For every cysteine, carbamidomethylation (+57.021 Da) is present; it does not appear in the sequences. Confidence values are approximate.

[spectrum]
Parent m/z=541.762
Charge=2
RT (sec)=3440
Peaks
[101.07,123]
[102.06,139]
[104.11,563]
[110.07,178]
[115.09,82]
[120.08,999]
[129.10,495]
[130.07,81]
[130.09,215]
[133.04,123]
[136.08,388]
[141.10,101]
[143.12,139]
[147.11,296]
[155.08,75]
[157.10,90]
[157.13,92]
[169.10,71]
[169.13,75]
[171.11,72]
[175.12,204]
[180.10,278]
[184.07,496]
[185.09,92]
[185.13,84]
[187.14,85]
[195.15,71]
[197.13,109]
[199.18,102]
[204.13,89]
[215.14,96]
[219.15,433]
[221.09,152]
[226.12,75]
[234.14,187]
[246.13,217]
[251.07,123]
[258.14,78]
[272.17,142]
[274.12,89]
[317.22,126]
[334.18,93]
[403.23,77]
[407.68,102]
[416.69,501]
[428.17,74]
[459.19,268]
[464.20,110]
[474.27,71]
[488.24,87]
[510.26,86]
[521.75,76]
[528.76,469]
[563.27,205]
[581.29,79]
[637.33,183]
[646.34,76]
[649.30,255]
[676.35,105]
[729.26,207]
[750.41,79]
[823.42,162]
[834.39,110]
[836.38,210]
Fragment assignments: {"y1 +K": 147.11, "y2 +S": 234.14, "y4 +DD": 464.20, "y5 +V": 563.27, "y6 +I": 676.35, "y7 +C": 836.38, "y1-H2O": 129.10, "y1-NH3": 130.09, "a2": 219.15, "Imm-F": 120.08, "Imm-C(cam)": 133.04}
Call: FVCIVDDSK
Estimated probability: 0.99
Chemical formula: C47H75N11O16S | Monoisotopic mass: 1081.5114 Da | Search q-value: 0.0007 | Order taken from the database: F1-V2

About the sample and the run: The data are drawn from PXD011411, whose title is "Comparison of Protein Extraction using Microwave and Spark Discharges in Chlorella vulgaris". This sample is of Chlorella vulgaris origin. Protein cleavage by trypsin. Tandem mass spectra were obtained on Q Exactive by means of HCD fragmentation.